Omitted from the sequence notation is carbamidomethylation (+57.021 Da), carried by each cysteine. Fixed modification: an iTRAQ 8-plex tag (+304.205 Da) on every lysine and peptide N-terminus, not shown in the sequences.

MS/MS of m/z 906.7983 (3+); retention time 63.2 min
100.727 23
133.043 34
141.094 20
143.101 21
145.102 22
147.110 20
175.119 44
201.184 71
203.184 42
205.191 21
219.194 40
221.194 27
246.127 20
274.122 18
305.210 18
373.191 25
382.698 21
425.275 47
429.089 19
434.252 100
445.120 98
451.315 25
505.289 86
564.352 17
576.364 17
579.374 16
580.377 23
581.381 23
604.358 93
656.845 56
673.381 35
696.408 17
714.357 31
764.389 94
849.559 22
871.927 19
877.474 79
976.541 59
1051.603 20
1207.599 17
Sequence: EAVCIVLSDDTCSDEKIR
Posterior probability: 99%
Modifications: only the fixed ones
Monoisotopic mass: 2717.3825 Da
Bonds covered: 11 of 17
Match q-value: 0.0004
Observed mass: 2717.373 Da
Annotated peaks: 133.043 = immonium C(cam), 175.119 = y1, 246.127 = internal-CI-CO, 274.122 = internal-CI, 305.210 = tag ion, 373.191 = internal-VCI, 425.275 = y4(2+), 434.252 = b1, 505.289 = b2, 576.364 = a3, 604.358 = b3, 656.845 = y8(2+), 714.357 = y9(2+), 764.389 = b4, 871.927 = y12(2+), 877.474 = b5, 976.541 = b6, 1051.603 = y6

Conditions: The sample under study is from Rattus rattus. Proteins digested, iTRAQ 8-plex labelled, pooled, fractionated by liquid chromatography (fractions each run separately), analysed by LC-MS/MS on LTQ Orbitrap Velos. Protease used: trypsin. Tandem mass spectra were obtained on LTQ Orbitrap Velos by means of HCD fragmentation.